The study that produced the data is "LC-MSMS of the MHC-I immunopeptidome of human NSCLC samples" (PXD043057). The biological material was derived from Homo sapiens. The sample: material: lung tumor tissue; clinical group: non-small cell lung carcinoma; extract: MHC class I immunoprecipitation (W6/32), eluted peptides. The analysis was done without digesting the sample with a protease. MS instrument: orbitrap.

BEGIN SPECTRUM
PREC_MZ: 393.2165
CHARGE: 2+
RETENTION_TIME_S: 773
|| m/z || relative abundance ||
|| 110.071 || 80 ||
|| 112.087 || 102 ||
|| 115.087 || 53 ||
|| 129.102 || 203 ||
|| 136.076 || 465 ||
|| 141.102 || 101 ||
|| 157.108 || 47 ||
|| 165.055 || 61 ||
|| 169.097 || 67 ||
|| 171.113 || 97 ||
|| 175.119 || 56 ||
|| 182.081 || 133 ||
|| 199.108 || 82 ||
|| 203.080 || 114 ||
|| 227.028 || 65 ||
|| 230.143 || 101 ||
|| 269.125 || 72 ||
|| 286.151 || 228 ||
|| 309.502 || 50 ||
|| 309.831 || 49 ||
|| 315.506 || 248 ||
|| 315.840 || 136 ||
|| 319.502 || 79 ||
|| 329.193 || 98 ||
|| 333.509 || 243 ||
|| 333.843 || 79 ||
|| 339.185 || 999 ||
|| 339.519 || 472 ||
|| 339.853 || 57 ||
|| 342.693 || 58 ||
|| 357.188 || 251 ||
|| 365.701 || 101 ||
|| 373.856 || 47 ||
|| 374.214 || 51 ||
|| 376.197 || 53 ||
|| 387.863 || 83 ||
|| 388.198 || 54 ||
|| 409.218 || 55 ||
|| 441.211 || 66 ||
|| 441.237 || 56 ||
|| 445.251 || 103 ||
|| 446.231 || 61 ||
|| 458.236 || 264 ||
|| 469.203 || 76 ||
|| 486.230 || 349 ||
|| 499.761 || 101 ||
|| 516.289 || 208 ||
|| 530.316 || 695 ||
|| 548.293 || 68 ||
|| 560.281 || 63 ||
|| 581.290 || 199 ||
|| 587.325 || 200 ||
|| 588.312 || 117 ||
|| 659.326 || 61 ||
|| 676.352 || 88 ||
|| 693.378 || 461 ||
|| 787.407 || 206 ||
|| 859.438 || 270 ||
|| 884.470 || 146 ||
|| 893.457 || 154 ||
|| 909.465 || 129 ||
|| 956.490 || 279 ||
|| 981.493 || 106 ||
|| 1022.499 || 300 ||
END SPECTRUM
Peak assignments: 175.119 -> y1, 374.214 -> y4, 445.251 -> y5, 516.289 -> y6, 587.325 -> y7, 342.693 -> y8++, 199.108 -> b2, 157.108 -> y1-H2O, 357.188 -> y4-NH3, 171.113 -> a2, 112.087 -> imm R-NH3
ID: TPAAAGAAR (moderate, 80%) or TPAAAGRAA (very low, 10%)
More than one sequence is compatible with the scan.
Neutral mass: 784.418 Da
Likely also present: REAEQRRAY (3+, m/z 393.54): 182.081 -> y1, 286.151 -> b2, 409.218 -> y3, 486.230 -> b4, 693.378 -> y5, 893.457 -> y7, 1022.499 -> y8